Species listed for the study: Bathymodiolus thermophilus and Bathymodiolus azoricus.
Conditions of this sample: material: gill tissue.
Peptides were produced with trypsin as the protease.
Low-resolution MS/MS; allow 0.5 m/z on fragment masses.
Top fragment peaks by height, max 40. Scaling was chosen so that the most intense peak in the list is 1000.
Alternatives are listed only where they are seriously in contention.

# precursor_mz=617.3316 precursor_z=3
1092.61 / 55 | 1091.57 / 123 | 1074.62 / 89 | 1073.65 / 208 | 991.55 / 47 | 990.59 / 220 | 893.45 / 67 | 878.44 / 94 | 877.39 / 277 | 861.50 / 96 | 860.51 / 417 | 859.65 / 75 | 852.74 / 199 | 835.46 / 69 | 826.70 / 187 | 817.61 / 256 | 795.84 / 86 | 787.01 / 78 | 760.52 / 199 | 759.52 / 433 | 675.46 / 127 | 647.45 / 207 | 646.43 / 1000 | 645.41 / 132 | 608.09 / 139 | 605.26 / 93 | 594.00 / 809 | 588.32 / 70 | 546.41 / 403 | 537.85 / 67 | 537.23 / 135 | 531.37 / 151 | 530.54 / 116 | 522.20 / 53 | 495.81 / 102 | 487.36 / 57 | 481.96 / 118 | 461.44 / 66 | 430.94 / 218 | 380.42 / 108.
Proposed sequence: VVDFTLSDITIDN[+0.9840]GVIK
Est. probability: 0.95
Not ruled out: none close
Chemical formula: C83H136N18O29
Theoretical neutral mass: 1848.9721 Da
Precursor error: +0.5 ppm
Explained intensity: 82%
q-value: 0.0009
Measured neutral mass: 1848.973 Da
Residues whose order the peaks leave open: D3-F4, T5-L6, S7-D8, N13-V15
Fragment ions:
  380.42 y7 2+
  430.94 y8 2+
  461.44 b4
  495.81 b9 2+
  531.37 y5
  546.41 b10 2+
  588.32 y11 2+
  594.00 b11-H2O 2+
  646.43 y6
  675.46 b6
  759.52 y7
  760.52 y7 isotope
  787.01 b15-H2O 2+
  795.84 b15 2+
  817.61 y15-H2O 2+
  826.70 y15 2+
  852.74 b16 2+
  860.51 y8
  861.50 y8 isotope
  877.39 b8
  878.44 b8 isotope
  990.59 b9
  991.55 b9 isotope
  1073.65 b10-H2O
  1074.62 b10-H2O isotope
  1091.57 b10
  1092.61 b10 isotope